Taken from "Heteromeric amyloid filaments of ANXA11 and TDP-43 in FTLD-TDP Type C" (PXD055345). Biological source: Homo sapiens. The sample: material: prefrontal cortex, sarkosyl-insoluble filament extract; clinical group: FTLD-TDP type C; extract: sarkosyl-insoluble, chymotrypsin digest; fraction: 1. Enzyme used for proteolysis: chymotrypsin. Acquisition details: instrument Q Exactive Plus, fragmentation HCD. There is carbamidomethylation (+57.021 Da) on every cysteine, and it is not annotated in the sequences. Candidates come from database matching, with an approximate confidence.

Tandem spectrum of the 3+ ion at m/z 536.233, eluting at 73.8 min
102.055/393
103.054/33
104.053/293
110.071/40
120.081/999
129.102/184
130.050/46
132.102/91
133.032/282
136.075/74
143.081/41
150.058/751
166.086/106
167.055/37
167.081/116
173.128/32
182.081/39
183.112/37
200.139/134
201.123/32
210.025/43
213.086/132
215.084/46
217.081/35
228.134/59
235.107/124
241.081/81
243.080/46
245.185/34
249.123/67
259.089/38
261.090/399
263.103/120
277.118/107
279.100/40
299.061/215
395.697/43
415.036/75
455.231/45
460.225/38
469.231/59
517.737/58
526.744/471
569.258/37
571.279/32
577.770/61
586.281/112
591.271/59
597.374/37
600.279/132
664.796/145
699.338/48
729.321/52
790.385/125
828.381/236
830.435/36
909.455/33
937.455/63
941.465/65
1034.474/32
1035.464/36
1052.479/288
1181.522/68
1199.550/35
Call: KRMTGSEFDFEEM (near certain)
Calculated mass: 1605.6803 Da; Protein's organism: Homo sapiens; Measured neutral mass: 1605.677 Da; Specificity: one end was not made by the enzyme; Order taken from the database: K1-E7
Assignments:
- y1, 150.058
- y2, 279.100
- b7, 790.385
- b7²⁺, 395.697
- b8, 937.455
- b8²⁺, 469.231
- b9, 1052.479
- b9²⁺, 526.744
- b10, 1199.550
- b10²⁺, 600.279
- b11²⁺, 664.796
- b12²⁺, 729.321
- y2-H2O, 261.090
- b8-H2O²⁺, 460.225
- b9-H2O, 1034.474
- b9-H2O²⁺, 517.737
- b10-H2O²⁺, 591.271
- a8, 909.455
- internal SE, 217.081
- internal FD-CO, 235.107
- internal EF-CO, 249.123
- internal FD, 263.103
- internal EF, 277.118
- immonium E, 102.055
- immonium M, 104.053
- immonium F, 120.081